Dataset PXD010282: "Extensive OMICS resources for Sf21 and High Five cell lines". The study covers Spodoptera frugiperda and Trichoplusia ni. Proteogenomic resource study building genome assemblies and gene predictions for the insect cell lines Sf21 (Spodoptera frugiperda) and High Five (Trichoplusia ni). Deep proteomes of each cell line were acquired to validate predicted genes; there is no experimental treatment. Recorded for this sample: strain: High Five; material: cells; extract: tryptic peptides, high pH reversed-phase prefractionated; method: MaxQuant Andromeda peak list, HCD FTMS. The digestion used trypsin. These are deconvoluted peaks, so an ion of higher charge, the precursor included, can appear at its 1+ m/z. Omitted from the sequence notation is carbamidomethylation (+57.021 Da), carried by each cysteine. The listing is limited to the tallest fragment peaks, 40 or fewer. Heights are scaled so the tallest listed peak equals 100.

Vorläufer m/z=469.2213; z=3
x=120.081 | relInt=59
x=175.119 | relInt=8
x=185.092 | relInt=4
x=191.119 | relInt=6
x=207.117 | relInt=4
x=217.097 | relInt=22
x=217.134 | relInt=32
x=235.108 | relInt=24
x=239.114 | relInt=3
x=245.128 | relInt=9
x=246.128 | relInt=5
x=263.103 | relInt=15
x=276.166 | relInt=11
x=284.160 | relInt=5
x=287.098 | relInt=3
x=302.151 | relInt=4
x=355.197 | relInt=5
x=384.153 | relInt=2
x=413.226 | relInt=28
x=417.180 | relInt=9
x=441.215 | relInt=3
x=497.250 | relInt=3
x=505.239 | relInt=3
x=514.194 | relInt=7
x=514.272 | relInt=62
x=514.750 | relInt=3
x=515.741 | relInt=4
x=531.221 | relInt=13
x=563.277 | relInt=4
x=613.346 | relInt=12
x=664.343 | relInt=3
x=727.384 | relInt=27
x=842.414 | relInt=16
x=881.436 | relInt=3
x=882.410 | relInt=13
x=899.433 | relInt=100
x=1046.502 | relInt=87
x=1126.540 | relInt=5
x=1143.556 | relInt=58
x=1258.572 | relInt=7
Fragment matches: y1 +R = 175.119, y2 +T = 276.166, y3 +H = 413.226, y3^2 = 207.117, y4 +T = 514.272, y5 +V = 613.346, y6 +N = 727.384, y7 +D = 842.414, y8 +G = 899.433, y9 +F = 1046.502, y10 +P = 1143.556, y11 +D = 1258.572, b2 +FD = 263.103, y4-NH3 = 497.250, y8-NH3 = 882.410, y8-H2O^2 = 441.215, y9-H2O^2 = 514.750, y10-H2O^2 = 563.277, a2 = 235.108, internal PF-CO = 217.134, internal TH = 239.114, internal PF = 245.128, internal GDN = 287.098, internal PFG = 302.151, internal DPFG = 417.180, internal PFGDN = 531.221, F immonium = 120.081
Best hit: FDPFGDNVTHTR [99%]
Modified residues: none; Formula: C62H88N18O20; Monoisotopic mass: 1404.6422 Da; Backbone bonds with an ion: 11 of 11; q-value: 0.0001; Source protein: Large ribosomal subunit protein mL53 (LOC113502236, A0A7E5WFQ7); Residues: 38-49; Species: Trichoplusia ni; Neutral mass: 1404.642 Da